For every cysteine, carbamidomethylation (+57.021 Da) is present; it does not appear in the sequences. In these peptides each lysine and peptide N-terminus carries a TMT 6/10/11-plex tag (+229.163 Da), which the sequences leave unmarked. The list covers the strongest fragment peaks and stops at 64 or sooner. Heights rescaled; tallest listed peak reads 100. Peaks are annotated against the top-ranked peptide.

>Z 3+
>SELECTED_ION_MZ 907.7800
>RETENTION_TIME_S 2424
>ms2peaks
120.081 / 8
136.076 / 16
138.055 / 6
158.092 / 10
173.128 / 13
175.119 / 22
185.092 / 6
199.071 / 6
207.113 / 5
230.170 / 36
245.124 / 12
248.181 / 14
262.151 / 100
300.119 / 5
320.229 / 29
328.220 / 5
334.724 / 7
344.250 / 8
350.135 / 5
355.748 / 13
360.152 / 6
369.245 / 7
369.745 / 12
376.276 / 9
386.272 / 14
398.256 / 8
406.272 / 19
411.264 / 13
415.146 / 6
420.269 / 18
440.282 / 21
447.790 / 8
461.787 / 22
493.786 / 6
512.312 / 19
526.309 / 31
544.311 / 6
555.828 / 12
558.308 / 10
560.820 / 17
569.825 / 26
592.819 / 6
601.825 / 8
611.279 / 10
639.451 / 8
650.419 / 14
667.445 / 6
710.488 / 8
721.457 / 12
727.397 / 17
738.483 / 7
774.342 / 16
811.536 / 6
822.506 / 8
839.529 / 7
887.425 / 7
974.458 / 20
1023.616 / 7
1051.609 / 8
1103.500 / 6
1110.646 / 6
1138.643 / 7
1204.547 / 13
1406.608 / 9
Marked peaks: {"imm. F": 120.081, "imm. Y": 136.076, "y1-NH3": 158.092, "y1": 175.119, "intact tag": 230.170, "y2-NH3": 245.124, "y2": 262.151, "internal SFD": 350.135, "y3-NH3": 360.152, "b5²⁺": 369.745, "b1": 386.272, "b6-H2O²⁺": 411.264, "b6²⁺": 420.269, "b2-NH3": 440.282, "b7²⁺": 493.786, "b8²⁺": 558.308, "b9-H2O²⁺": 592.819, "b9²⁺": 601.825, "y5": 611.279, "a4": 639.451, "b4-NH3": 650.419, "b4": 667.445, "a5": 710.488, "b5-NH3": 721.457, "b5": 738.483, "y6": 774.342, "a6": 811.536, "b6-NH3": 822.506, "b6": 839.529, "y7": 887.425, "y8": 974.458, "b8-CH4SO": 1051.609, "y9": 1103.500, "b9-CH4SO": 1138.643, "y10": 1204.547, "y12": 1406.608}
Sequences that fit:
* RAPLATM(ox)ESLSDTESLYSFDSR - very strong, 99%
Modifications: oxidation on M7; Chemical formula: C113[13C]4H186N29[15N]O42S; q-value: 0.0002; Protein match: Diacylglycerol lipase-alpha (Dagla, Q5YLM1); Residues whose order the peaks leave open: A2-L4, S11-D12, S18-D20

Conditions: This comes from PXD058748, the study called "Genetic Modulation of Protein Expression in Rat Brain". Material from Rattus norvegicus was analysed. The digestion used trypsin. Instrument: Orbitrap Fusion; fragmentation: HCD.